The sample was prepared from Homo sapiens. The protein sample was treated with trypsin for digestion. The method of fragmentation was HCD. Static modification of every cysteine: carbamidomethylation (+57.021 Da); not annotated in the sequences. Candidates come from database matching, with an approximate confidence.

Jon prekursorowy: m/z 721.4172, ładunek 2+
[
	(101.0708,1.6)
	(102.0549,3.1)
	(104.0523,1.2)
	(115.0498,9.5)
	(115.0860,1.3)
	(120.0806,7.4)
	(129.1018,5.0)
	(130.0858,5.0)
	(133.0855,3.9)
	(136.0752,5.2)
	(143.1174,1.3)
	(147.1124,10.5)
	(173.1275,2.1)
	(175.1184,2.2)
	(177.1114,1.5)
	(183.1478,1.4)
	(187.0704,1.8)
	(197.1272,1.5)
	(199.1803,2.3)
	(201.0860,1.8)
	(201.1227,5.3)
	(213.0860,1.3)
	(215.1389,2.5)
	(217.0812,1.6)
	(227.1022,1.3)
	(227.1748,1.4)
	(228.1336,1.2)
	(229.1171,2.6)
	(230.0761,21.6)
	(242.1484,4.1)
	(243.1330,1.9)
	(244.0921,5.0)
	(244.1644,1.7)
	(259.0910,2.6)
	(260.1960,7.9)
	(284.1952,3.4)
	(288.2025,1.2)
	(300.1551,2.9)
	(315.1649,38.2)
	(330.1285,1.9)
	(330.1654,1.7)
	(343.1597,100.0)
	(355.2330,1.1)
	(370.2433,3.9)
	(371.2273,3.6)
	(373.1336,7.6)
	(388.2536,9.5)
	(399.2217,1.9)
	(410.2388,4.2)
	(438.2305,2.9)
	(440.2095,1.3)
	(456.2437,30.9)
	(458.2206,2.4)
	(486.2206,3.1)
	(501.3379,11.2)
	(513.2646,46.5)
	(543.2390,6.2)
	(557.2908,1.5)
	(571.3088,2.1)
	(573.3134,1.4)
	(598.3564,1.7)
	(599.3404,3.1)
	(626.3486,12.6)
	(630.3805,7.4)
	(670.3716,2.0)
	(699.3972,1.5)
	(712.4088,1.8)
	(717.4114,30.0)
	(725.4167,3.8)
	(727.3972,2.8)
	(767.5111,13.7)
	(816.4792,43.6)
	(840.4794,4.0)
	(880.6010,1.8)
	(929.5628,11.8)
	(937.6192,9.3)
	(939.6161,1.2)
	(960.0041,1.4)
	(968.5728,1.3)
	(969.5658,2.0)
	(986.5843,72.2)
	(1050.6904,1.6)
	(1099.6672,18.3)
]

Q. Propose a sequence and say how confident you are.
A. (+43.01)-ADLLGIVSELQLK
Assignment confidence: very strong

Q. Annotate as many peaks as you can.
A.
101.0708 → imm(Q)
102.0549 → imm(E)
115.0498 → b1
129.1018 → y1-H2O
130.0858 → y1-NH3
147.1124 → y1
199.1803 → internal LL-CO
201.1227 → internal DL-CO
215.1389 → internal EL-CO
217.0812 → internal SE
227.1748 → internal LL
229.1171 → internal DL
230.0761 → b2
242.1484 → internal LQ
243.1330 → internal EL
260.1960 → y2
284.1952 → internal LLG
315.1649 → a3
330.1654 → internal SEL
343.1597 → b3
355.2330 → internal LQL
370.2433 → y3-H2O
371.2273 → y3-NH3
388.2536 → y3
399.2217 → internal DLLG
438.2305 → b4-H2O
456.2437 → b4
458.2206 → internal SELQ
501.3379 → y4
513.2646 → b5
598.3564 → a6
626.3486 → b6
630.3805 → y5
699.3972 → y6-H2O
712.4088 → parent-H2O^2
717.4114 → y6
725.4167 → b7
816.4792 → y7
929.5628 → y8
968.5728 → y9-H2O
969.5658 → y9-NH3
986.5843 → y9
1099.6672 → y10

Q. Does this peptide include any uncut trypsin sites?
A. No missed sites.

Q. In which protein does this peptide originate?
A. Optineurin (OPTN, Q96CV9), residues 155 to 167.

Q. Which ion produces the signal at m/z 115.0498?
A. The ion b1 gives the peak at m/z 115.0498; it corresponds to the first residue (A), charge 1+.